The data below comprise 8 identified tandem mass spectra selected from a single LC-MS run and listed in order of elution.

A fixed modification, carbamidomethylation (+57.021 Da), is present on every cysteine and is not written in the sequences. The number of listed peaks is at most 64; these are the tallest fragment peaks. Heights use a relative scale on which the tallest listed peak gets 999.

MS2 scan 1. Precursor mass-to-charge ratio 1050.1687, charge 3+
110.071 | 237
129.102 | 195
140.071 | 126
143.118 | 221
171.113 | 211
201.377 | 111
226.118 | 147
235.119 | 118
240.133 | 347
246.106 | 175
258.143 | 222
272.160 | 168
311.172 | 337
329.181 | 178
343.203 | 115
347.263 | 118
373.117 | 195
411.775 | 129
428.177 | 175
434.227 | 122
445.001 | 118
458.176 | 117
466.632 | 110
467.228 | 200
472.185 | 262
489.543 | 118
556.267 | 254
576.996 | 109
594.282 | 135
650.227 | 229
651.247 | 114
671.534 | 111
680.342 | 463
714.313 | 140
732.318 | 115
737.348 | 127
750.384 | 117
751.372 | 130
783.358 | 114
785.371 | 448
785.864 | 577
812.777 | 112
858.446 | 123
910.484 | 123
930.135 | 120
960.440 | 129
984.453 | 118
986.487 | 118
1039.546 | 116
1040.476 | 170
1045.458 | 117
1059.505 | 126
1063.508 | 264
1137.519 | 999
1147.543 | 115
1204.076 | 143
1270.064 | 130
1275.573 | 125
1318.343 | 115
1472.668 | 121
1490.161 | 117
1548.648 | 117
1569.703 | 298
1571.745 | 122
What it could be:
  AVSALATESGHPDSQKPPTHPGTSDSYSAPR: fairly confident
Intensity explained: 43% | Backbone bonds with an ion: 9 of 30
Fragment assignments:
110.071 | 237 <immonium H>
129.102 | 195 <n/a>
140.071 | 126 <n/a>
143.118 | 221 <a2>
171.113 | 211 <b2>
201.377 | 111 <n/a>
226.118 | 147 <n/a>
235.119 | 118 <n/a>
240.133 | 347 <b3-H2O>
246.106 | 175 <int(GTS)>
258.143 | 222 <b3>
272.160 | 168 <int(SAL)>
311.172 | 337 <b4-H2O>
329.181 | 178 <b4>
343.203 | 115 <y3>
347.263 | 118 <n/a>
373.117 | 195 <n/a>
411.775 | 129 <n/a>
428.177 | 175 <int(PDSQ)>
434.227 | 122 <n/a>
445.001 | 118 <n/a>
458.176 | 117 <n/a>
466.632 | 110 <n/a>
467.228 | 200 <n/a>
472.185 | 262 <n/a>
489.543 | 118 <n/a>
556.267 | 254 <n/a>
576.996 | 109 <n/a>
594.282 | 135 <n/a>
650.227 | 229 <n/a>
651.247 | 114 <n/a>
671.534 | 111 <n/a>
680.342 | 463 <y6>
714.313 | 140 <n/a>
732.318 | 115 <n/a>
737.348 | 127 <n/a>
750.384 | 117 <n/a>
751.372 | 130 <n/a>
783.358 | 114 <n/a>
785.371 | 448 <y15^2>
785.864 | 577 <n/a>
812.777 | 112 <n/a>
858.446 | 123 <n/a>
910.484 | 123 <n/a>
930.135 | 120 <n/a>
960.440 | 129 <n/a>
984.453 | 118 <n/a>
986.487 | 118 <n/a>
1039.546 | 116 <n/a>
1040.476 | 170 <y10>
1045.458 | 117 <n/a>
1059.505 | 126 <n/a>
1063.508 | 264 <n/a>
1137.519 | 999 <y11>
1147.543 | 115 <n/a>
1204.076 | 143 <n/a>
1270.064 | 130 <b26-NH3^2>
1275.573 | 125 <n/a>
1318.343 | 115 <n/a>
1472.668 | 121 <y14>
1490.161 | 117 <n/a>
1548.648 | 117 <n/a>
1569.703 | 298 <y15>
1571.745 | 122 <n/a>

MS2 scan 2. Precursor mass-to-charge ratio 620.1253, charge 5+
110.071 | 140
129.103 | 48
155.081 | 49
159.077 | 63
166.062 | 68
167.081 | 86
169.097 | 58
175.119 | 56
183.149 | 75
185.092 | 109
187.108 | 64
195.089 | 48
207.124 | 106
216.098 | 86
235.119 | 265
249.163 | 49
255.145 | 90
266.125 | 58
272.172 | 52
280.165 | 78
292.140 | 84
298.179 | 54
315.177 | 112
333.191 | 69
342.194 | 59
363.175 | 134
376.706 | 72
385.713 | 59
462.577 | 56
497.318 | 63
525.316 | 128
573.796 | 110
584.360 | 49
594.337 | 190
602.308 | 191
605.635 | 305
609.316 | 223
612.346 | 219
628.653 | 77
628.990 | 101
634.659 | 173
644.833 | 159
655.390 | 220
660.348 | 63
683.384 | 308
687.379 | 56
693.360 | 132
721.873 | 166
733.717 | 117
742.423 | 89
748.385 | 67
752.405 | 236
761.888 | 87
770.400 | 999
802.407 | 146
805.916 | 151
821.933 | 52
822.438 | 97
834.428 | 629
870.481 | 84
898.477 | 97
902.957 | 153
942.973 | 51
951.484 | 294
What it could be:
  ASRPLSASQPSLPHGAPGPAASTRPASSSTPR: confident
Intensity explained: 85% | Backbone bonds with an ion: 20 of 31
Fragment assignments:
110.071 | 140 <immonium H>
129.103 | 48 <n/a>
155.081 | 49 <int(PG)>
159.077 | 63 <b2>
166.062 | 68 <n/a>
167.081 | 86 <int(PS-H2O)>
169.097 | 58 <int(AP)>
175.119 | 56 <y1>
183.149 | 75 <n/a>
185.092 | 109 <int(PS)>
187.108 | 64 <n/a>
195.089 | 48 <int(HG)>
207.124 | 106 <int(PH-CO)>
216.098 | 86 <int(SQ)>
235.119 | 265 <int(PH)>
249.163 | 49 <n/a>
255.145 | 90 <y2-NH3>
266.125 | 58 <int(HGA)>
272.172 | 52 <y2>
280.165 | 78 <int(PLS-H2O)>
292.140 | 84 <int(PHG)>
298.179 | 54 <int(PLS)>
315.177 | 112 <b3>
333.191 | 69 <b7-H2O^2>
342.194 | 59 <b7^2>
363.175 | 134 <int(PHGA)>
376.706 | 72 <b8-H2O^2>
385.713 | 59 <b8^2>
462.577 | 56 <y14^3>
497.318 | 63 <a5>
525.316 | 128 <b5>
573.796 | 110 <y11^2>
584.360 | 49 <n/a>
594.337 | 190 <b6-H2O>
602.308 | 191 <y19^3>
605.635 | 305 <n/a>
609.316 | 223 <y12^2>
612.346 | 219 <b6>
628.653 | 77 <n/a>
628.990 | 101 <n/a>
634.659 | 173 <y20^3>
644.833 | 159 <y13^2>
655.390 | 220 <a7>
660.348 | 63 <n/a>
683.384 | 308 <b7>
687.379 | 56 <n/a>
693.360 | 132 <y14^2>
721.873 | 166 <y15^2>
733.717 | 117 <y23^3>
742.423 | 89 <n/a>
748.385 | 67 <n/a>
752.405 | 236 <b8-H2O>
761.888 | 87 <y16-NH3^2>
770.400 | 999 <y16^2>
802.407 | 146 <y8>
805.916 | 151 <y17^2>
821.933 | 52 <n/a>
822.438 | 97 <n/a>
834.428 | 629 <y18^2>
870.481 | 84 <a9>
898.477 | 97 <b9>
902.957 | 153 <y19^2>
942.973 | 51 <y20-NH3^2>
951.484 | 294 <y20^2>

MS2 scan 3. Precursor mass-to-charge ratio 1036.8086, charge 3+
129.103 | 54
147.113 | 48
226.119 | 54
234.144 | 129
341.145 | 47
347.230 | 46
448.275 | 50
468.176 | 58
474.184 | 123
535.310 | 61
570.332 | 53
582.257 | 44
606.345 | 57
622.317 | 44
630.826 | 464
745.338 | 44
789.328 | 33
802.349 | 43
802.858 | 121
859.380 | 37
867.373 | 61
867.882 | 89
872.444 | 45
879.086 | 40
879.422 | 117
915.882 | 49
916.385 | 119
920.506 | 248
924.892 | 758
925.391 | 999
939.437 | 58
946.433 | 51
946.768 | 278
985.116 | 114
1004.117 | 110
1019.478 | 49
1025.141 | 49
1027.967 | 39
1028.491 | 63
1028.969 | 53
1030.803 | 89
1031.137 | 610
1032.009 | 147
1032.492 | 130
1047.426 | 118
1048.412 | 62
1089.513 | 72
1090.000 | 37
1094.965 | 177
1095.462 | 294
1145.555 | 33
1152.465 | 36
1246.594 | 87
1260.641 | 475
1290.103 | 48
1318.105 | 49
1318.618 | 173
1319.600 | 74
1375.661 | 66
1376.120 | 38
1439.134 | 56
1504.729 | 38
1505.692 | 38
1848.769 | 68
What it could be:
  VGDSDGSSNLDGKKEDEDPQDGGSLASTLSK: fairly confident
Intensity explained: 72% | Backbone bonds with an ion: 15 of 30
Fragment assignments:
129.103 | 54 <a2>
147.113 | 48 <y1>
226.119 | 54 <int(PQ)>
234.144 | 129 <y2>
341.145 | 47 <b4-H2O>
347.230 | 46 <y3>
448.275 | 50 <y4>
468.176 | 58 <n/a>
474.184 | 123 <b5>
535.310 | 61 <y5>
570.332 | 53 <n/a>
582.257 | 44 <n/a>
606.345 | 57 <y6>
622.317 | 44 <y13-NH3^2>
630.826 | 464 <y13^2>
745.338 | 44 <b15^2>
789.328 | 33 <n/a>
802.349 | 43 <n/a>
802.858 | 121 <b16^2>
859.380 | 37 <n/a>
867.373 | 61 <b17^2>
867.882 | 89 <b17^2 isotope>
872.444 | 45 <n/a>
879.086 | 40 <n/a>
879.422 | 117 <n/a>
915.882 | 49 <b18-H2O^2>
916.385 | 119 <b18-NH3^2>
920.506 | 248 <y10>
924.892 | 758 <b18^2>
925.391 | 999 <b18^2 isotope>
939.437 | 58 <n/a>
946.433 | 51 <y28^3>
946.768 | 278 <n/a>
985.116 | 114 <n/a>
1004.117 | 110 <n/a>
1019.478 | 49 <n/a>
1025.141 | 49 <n/a>
1027.967 | 39 <n/a>
1028.491 | 63 <n/a>
1028.969 | 53 <n/a>
1030.803 | 89 <p-H2O^3>
1031.137 | 610 <p-NH3^3>
1032.009 | 147 <n/a>
1032.492 | 130 <n/a>
1047.426 | 118 <b11>
1048.412 | 62 <n/a>
1089.513 | 72 <n/a>
1090.000 | 37 <n/a>
1094.965 | 177 <b21^2>
1095.462 | 294 <b21^2 isotope>
1145.555 | 33 <y22^2>
1152.465 | 36 <n/a>
1246.594 | 87 <n/a>
1260.641 | 475 <y13>
1290.103 | 48 <n/a>
1318.105 | 49 <y26^2>
1318.618 | 173 <n/a>
1319.600 | 74 <n/a>
1375.661 | 66 <y14>
1376.120 | 38 <n/a>
1439.134 | 56 <n/a>
1504.729 | 38 <y15>
1505.692 | 38 <n/a>
1848.769 | 68 <b18>

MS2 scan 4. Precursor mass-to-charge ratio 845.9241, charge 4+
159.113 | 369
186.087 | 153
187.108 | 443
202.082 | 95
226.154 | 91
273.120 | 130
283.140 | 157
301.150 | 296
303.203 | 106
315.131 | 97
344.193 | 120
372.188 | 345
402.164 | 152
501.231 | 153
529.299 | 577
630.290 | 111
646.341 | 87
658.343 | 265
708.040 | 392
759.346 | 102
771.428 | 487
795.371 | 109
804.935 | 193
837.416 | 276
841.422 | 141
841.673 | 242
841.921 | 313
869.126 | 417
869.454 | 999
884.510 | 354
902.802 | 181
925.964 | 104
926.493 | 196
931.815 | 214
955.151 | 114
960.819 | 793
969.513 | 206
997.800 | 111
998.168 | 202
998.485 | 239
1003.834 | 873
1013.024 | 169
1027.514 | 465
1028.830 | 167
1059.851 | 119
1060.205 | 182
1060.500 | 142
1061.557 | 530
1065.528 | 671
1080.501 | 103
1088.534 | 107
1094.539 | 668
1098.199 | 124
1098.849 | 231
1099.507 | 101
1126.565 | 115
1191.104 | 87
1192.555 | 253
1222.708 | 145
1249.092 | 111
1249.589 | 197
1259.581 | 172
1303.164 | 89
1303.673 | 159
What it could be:
  VSNAESSTPKEEPSSIEDRDPQILLEPEGVK: confident
Intensity explained: 82% | Backbone bonds with an ion: 20 of 30
Fragment assignments:
159.113 | 369 <a2>
186.087 | 153 <int(NA)>
187.108 | 443 <b2>
202.082 | 95 <int(SN)>
226.154 | 91 <int(PK)>
273.120 | 130 <int(SNA)>
283.140 | 157 <b3-H2O>
301.150 | 296 <b3>
303.203 | 106 <y3>
315.131 | 97 <int(NAE)>
344.193 | 120 <a4>
372.188 | 345 <b4>
402.164 | 152 <int(SNAE)>
501.231 | 153 <b5>
529.299 | 577 <y5>
630.290 | 111 <b12^2>
646.341 | 87 <n/a>
658.343 | 265 <y6>
708.040 | 392 <y19^3>
759.346 | 102 <n/a>
771.428 | 487 <y7>
795.371 | 109 <b22^3>
804.935 | 193 <y14^2>
837.416 | 276 <n/a>
841.422 | 141 <p-H2O^4>
841.673 | 242 <p-NH3^4>
841.921 | 313 <p-NH3^4 isotope>
869.126 | 417 <y23^3>
869.454 | 999 <y15^2>
884.510 | 354 <y8>
902.802 | 181 <y24^3>
925.964 | 104 <n/a>
926.493 | 196 <n/a>
931.815 | 214 <y25^3>
955.151 | 114 <n/a>
960.819 | 793 <y26^3>
969.513 | 206 <y17^2>
997.800 | 111 <n/a>
998.168 | 202 <n/a>
998.485 | 239 <n/a>
1003.834 | 873 <y27^3>
1013.024 | 169 <y18^2>
1027.514 | 465 <y28^3>
1028.830 | 167 <n/a>
1059.851 | 119 <n/a>
1060.205 | 182 <n/a>
1060.500 | 142 <n/a>
1061.557 | 530 <y19^2>
1065.528 | 671 <y29^3>
1080.501 | 103 <n/a>
1088.534 | 107 <n/a>
1094.539 | 668 <y30^3>
1098.199 | 124 <n/a>
1098.849 | 231 <n/a>
1099.507 | 101 <n/a>
1126.565 | 115 <n/a>
1191.104 | 87 <n/a>
1192.555 | 253 <b22^2>
1222.708 | 145 <y11>
1249.092 | 111 <b23^2>
1249.589 | 197 <b23^2 isotope>
1259.581 | 172 <b12>
1303.164 | 89 <y23^2>
1303.673 | 159 <y23^2 isotope>

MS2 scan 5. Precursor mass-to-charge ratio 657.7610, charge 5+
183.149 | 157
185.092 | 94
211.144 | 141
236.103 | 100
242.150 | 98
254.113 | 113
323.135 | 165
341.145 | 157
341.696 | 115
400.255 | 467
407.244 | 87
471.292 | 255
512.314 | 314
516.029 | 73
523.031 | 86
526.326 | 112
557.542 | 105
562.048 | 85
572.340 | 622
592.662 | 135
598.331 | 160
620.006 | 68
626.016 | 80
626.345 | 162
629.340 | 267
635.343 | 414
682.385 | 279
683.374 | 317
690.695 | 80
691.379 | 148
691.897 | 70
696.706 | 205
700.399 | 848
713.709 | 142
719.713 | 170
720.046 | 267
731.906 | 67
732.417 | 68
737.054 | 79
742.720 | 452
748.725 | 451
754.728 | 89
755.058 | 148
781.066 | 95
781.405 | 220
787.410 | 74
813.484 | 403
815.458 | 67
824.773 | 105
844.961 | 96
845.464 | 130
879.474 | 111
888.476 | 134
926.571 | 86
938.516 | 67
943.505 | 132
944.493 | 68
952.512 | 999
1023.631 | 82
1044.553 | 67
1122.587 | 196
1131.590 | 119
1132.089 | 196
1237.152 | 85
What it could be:
  LGGEAAHLPHLRPLPESQPSSSPLLQTAPGVK: fairly confident
Intensity explained: 63% | Backbone bonds with an ion: 11 of 31
Fragment assignments:
183.149 | 157 <int(LP-CO)>
185.092 | 94 <int(PS)>
211.144 | 141 <int(LP)>
236.103 | 100 <n/a>
242.150 | 98 <int(LQ)>
254.113 | 113 <n/a>
323.135 | 165 <n/a>
341.145 | 157 <n/a>
341.696 | 115 <y7-H2O^2>
400.255 | 467 <y4>
407.244 | 87 <y8^2>
471.292 | 255 <y5>
512.314 | 314 <y10^2>
516.029 | 73 <n/a>
523.031 | 86 <n/a>
526.326 | 112 <n/a>
557.542 | 105 <n/a>
562.048 | 85 <n/a>
572.340 | 622 <y6>
592.662 | 135 <b17^3>
598.331 | 160 <n/a>
620.006 | 68 <n/a>
626.016 | 80 <n/a>
626.345 | 162 <n/a>
629.340 | 267 <n/a>
635.343 | 414 <b18^3>
682.385 | 279 <y7-H2O>
683.374 | 317 <y7-NH3>
690.695 | 80 <n/a>
691.379 | 148 <n/a>
691.897 | 70 <n/a>
696.706 | 205 <b20^3>
700.399 | 848 <y7>
713.709 | 142 <n/a>
719.713 | 170 <n/a>
720.046 | 267 <n/a>
731.906 | 67 <n/a>
732.417 | 68 <n/a>
737.054 | 79 <n/a>
742.720 | 452 <n/a>
748.725 | 451 <n/a>
754.728 | 89 <b22^3>
755.058 | 148 <b22^3 isotope>
781.066 | 95 <n/a>
781.405 | 220 <n/a>
787.410 | 74 <n/a>
813.484 | 403 <y8>
815.458 | 67 <n/a>
824.773 | 105 <b24^3>
844.961 | 96 <b16^2>
845.464 | 130 <b16^2 isotope>
879.474 | 111 <b17-H2O^2>
888.476 | 134 <b17^2>
926.571 | 86 <y9>
938.516 | 67 <n/a>
943.505 | 132 <b18-H2O^2>
944.493 | 68 <n/a>
952.512 | 999 <b18^2>
1023.631 | 82 <y10>
1044.553 | 67 <b20^2>
1122.587 | 196 <b22-H2O^2>
1131.590 | 119 <b22^2>
1132.089 | 196 <b22^2 isotope>
1237.152 | 85 <n/a>

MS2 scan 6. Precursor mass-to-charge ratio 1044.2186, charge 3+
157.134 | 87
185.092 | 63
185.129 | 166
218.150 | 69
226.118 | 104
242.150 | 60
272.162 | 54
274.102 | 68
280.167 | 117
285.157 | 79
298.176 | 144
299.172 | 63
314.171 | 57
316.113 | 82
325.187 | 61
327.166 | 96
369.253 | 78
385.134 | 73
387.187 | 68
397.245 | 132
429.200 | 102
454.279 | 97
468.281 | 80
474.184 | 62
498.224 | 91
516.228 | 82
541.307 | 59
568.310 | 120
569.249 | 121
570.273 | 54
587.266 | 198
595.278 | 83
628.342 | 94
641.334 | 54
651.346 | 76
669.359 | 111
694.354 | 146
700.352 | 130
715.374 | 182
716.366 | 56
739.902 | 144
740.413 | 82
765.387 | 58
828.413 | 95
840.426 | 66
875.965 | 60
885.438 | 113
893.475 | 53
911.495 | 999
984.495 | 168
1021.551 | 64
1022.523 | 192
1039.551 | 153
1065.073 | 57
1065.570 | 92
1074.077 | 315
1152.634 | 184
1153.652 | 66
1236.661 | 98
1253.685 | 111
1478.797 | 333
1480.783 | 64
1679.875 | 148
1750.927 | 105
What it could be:
  LAEDSALQGVPSLVAGGSPQTLQPVSSSHVAK: confident
Intensity explained: 85% | Backbone bonds with an ion: 21 of 31
Fragment assignments:
157.134 | 87 <a2>
185.092 | 63 <int(PS)>
185.129 | 166 <b2>
218.150 | 69 <y2>
226.118 | 104 <int(PQ)>
242.150 | 60 <int(LQ)>
272.162 | 54 <int(SAL)>
274.102 | 68 <int(DSA)>
280.167 | 117 <int(PSL-H2O)>
285.157 | 79 <int(QGV)>
298.176 | 144 <int(PSL)>
299.172 | 63 <int(LQG)>
314.171 | 57 <b3>
316.113 | 82 <int(AED)>
325.187 | 61 <int(QPV)>
327.166 | 96 <int(PQT)>
369.253 | 78 <n/a>
385.134 | 73 <n/a>
387.187 | 68 <int(DSAL)>
397.245 | 132 <int(VPSL)>
429.200 | 102 <b4>
454.279 | 97 <y4>
468.281 | 80 <int(PSLVA)>
474.184 | 62 <n/a>
498.224 | 91 <b5-H2O>
516.228 | 82 <b5>
541.307 | 59 <y5>
568.310 | 120 <y11-NH3^2>
569.249 | 121 <b6-H2O>
570.273 | 54 <n/a>
587.266 | 198 <b6>
595.278 | 83 <n/a>
628.342 | 94 <y6>
641.334 | 54 <n/a>
651.346 | 76 <n/a>
669.359 | 111 <n/a>
694.354 | 146 <n/a>
700.352 | 130 <b7>
715.374 | 182 <y7>
716.366 | 56 <n/a>
739.902 | 144 <y14^2>
740.413 | 82 <n/a>
765.387 | 58 <n/a>
828.413 | 95 <b8>
840.426 | 66 <n/a>
875.965 | 60 <y18^2>
885.438 | 113 <b9>
893.475 | 53 <y9-H2O>
911.495 | 999 <y9>
984.495 | 168 <b10>
1021.551 | 64 <y10-H2O>
1022.523 | 192 <y10-NH3>
1039.551 | 153 <y10>
1065.073 | 57 <y22-H2O^2>
1065.570 | 92 <y22-NH3^2>
1074.077 | 315 <y22^2>
1152.634 | 184 <y11>
1153.652 | 66 <n/a>
1236.661 | 98 <y12-NH3>
1253.685 | 111 <y12>
1478.797 | 333 <y14>
1480.783 | 64 <n/a>
1679.875 | 148 <y17>
1750.927 | 105 <y18>

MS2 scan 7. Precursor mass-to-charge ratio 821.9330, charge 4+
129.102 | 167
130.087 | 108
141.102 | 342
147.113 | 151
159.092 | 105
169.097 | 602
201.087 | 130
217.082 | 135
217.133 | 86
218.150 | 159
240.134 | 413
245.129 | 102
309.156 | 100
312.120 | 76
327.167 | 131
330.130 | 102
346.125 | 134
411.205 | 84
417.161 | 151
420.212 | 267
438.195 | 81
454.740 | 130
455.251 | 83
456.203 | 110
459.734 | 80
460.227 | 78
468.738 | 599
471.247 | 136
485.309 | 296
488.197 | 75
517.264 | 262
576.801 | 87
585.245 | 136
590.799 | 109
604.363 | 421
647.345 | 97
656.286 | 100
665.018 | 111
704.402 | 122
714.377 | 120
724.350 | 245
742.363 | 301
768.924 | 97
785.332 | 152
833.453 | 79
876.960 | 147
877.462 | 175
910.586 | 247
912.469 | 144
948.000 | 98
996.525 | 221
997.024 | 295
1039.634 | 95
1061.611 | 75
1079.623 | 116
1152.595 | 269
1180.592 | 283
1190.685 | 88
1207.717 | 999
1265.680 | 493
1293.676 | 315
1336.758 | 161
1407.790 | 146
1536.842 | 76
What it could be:
  WQRPSSPPPFLPAASEEAEPAEGLRVPGLAK: confident
Intensity explained: 87% | Backbone bonds with an ion: 20 of 30
Fragment assignments:
129.102 | 167 <y1-H2O>
130.087 | 108 <y1-NH3>
141.102 | 342 <int(PA-CO)>
147.113 | 151 <y1>
159.092 | 105 <immonium W>
169.097 | 602 <int(PA)>
201.087 | 130 <int(EA)>
217.082 | 135 <int(SE)>
217.133 | 86 <int(PF-CO)>
218.150 | 159 <y2>
240.134 | 413 <int(PAA)>
245.129 | 102 <int(PF)>
309.156 | 100 <n/a>
312.120 | 76 <int(EEA-H2O)>
327.167 | 131 <int(PAAS)>
330.130 | 102 <int(EEA)>
346.125 | 134 <int(SEE)>
411.205 | 84 <b7-H2O^2>
417.161 | 151 <int(ASEE)>
420.212 | 267 <b7^2>
438.195 | 81 <n/a>
454.740 | 130 <n/a>
455.251 | 83 <n/a>
456.203 | 110 <n/a>
459.734 | 80 <b8-H2O^2>
460.227 | 78 <b8-NH3^2>
468.738 | 599 <b8^2>
471.247 | 136 <b3>
485.309 | 296 <y5>
488.197 | 75 <n/a>
517.264 | 262 <b9^2>
576.801 | 87 <n/a>
585.245 | 136 <n/a>
590.799 | 109 <b10^2>
604.363 | 421 <y12^2>
647.345 | 97 <b11^2>
656.286 | 100 <n/a>
665.018 | 111 <n/a>
704.402 | 122 <y14^2>
714.377 | 120 <n/a>
724.350 | 245 <b6-H2O>
742.363 | 301 <b6>
768.924 | 97 <y15^2>
785.332 | 152 <n/a>
833.453 | 79 <y16^2>
876.960 | 147 <y17^2>
877.462 | 175 <y26^3>
910.586 | 247 <y9>
912.469 | 144 <n/a>
948.000 | 98 <y19^2>
996.525 | 221 <y20^2>
997.024 | 295 <y20^2 isotope>
1039.634 | 95 <y10>
1061.611 | 75 <n/a>
1079.623 | 116 <n/a>
1152.595 | 269 <a10>
1180.592 | 283 <b10>
1190.685 | 88 <y12-NH3>
1207.717 | 999 <y12>
1265.680 | 493 <a11>
1293.676 | 315 <b11>
1336.758 | 161 <y13>
1407.790 | 146 <y14>
1536.842 | 76 <y15>

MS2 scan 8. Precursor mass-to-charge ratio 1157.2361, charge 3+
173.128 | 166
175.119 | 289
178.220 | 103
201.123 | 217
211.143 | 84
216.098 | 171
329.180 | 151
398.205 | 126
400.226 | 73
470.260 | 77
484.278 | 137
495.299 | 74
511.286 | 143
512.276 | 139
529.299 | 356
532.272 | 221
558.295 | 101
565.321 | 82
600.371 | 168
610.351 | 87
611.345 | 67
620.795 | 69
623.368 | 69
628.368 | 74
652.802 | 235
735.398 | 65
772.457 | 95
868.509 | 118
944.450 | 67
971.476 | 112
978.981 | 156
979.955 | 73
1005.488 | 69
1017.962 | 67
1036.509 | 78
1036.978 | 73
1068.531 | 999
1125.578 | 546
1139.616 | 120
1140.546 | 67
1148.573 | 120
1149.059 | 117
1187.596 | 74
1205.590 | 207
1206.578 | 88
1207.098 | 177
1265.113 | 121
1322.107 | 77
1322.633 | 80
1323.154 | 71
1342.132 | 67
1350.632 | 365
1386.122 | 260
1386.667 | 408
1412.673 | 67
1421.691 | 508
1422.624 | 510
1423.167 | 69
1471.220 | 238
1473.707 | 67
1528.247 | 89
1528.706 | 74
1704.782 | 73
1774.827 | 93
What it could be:
  SLTNLVAAGDDVLEDQEILMHHPPQVDELDR: fairly confident
Intensity explained: 58% | Backbone bonds with an ion: 14 of 30
Fragment assignments:
173.128 | 166 <a2>
175.119 | 289 <y1>
178.220 | 103 <n/a>
201.123 | 217 <b2>
211.143 | 84 <n/a>
216.098 | 171 <int(TN)>
329.180 | 151 <int(LTN)>
398.205 | 126 <b4-H2O>
400.226 | 73 <n/a>
470.260 | 77 <n/a>
484.278 | 137 <int(QEIL)>
495.299 | 74 <n/a>
511.286 | 143 <b5-H2O>
512.276 | 139 <b5-NH3>
529.299 | 356 <b5>
532.272 | 221 <y4>
558.295 | 101 <n/a>
565.321 | 82 <n/a>
600.371 | 168 <a6>
610.351 | 87 <b6-H2O>
611.345 | 67 <b6-NH3>
620.795 | 69 <n/a>
623.368 | 69 <n/a>
628.368 | 74 <b6>
652.802 | 235 <n/a>
735.398 | 65 <n/a>
772.457 | 95 <n/a>
868.509 | 118 <n/a>
944.450 | 67 <n/a>
971.476 | 112 <y8>
978.981 | 156 <y16^2>
979.955 | 73 <n/a>
1005.488 | 69 <n/a>
1017.962 | 67 <n/a>
1036.509 | 78 <y17^2>
1036.978 | 73 <n/a>
1068.531 | 999 <y9>
1125.578 | 546 <n/a>
1139.616 | 120 <n/a>
1140.546 | 67 <n/a>
1148.573 | 120 <y19-H2O^2>
1149.059 | 117 <y19-NH3^2>
1187.596 | 74 <y10-H2O>
1205.590 | 207 <y10>
1206.578 | 88 <n/a>
1207.098 | 177 <y20^2>
1265.113 | 121 <n/a>
1322.107 | 77 <y22^2>
1322.633 | 80 <n/a>
1323.154 | 71 <n/a>
1342.132 | 67 <y23-NH3^2>
1350.632 | 365 <y23^2>
1386.122 | 260 <n/a>
1386.667 | 408 <n/a>
1412.673 | 67 <y25-H2O^2>
1421.691 | 508 <y25^2>
1422.624 | 510 <n/a>
1423.167 | 69 <n/a>
1471.220 | 238 <y26^2>
1473.707 | 67 <y12>
1528.247 | 89 <n/a>
1528.706 | 74 <n/a>
1704.782 | 73 <n/a>
1774.827 | 93 <n/a>

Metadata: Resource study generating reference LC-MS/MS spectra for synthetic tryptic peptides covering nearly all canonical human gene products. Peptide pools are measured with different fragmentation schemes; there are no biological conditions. Experimental condition: run type: standard. Spectra were acquired by HCD fragmentation. The sample consists of synthetic peptides.